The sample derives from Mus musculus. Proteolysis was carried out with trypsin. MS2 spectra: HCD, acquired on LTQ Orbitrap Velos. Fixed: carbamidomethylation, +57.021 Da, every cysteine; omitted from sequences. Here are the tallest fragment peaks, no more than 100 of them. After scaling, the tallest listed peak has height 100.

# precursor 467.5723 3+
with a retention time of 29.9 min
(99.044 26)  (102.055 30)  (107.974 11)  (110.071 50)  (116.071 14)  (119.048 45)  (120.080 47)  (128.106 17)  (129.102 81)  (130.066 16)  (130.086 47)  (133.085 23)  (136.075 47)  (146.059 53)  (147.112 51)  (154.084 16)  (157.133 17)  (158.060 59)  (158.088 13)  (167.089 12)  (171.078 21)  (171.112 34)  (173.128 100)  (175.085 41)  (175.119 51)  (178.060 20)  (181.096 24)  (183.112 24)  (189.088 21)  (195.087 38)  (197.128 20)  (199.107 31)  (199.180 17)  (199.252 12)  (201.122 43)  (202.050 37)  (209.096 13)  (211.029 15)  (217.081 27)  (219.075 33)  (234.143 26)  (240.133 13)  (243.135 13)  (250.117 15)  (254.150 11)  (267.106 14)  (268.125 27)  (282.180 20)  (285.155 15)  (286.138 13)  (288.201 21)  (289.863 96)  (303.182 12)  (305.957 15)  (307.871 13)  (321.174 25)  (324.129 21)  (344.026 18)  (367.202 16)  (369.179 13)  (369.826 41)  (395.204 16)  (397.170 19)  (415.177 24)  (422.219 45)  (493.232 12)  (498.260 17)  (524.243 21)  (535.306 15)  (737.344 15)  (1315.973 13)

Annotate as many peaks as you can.
147.112 y1+ +K, 234.143 y2+ +S, 321.174 y3+ +S, 422.219 y4+ +T, 535.306 y5+ +L, 201.122 b2+ +SL, 395.204 b4+ +GH, 524.243 b5+ +E, 737.344 b7+ +VN, 369.179 b7++, 129.102 y1-H2O+, 130.086 y1-NH3+, 183.112 b2-H2O+, 240.133 b3-H2O+, 173.128 a2+, 324.129 GHE internal, 102.055 Imm-E, 110.071 Imm-H

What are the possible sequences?
#1 SLGHEVNELTSSK (confident, 99%)

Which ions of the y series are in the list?
y1, y2, y3, y4 and y5.

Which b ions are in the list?
b2, b4, b5 and b7.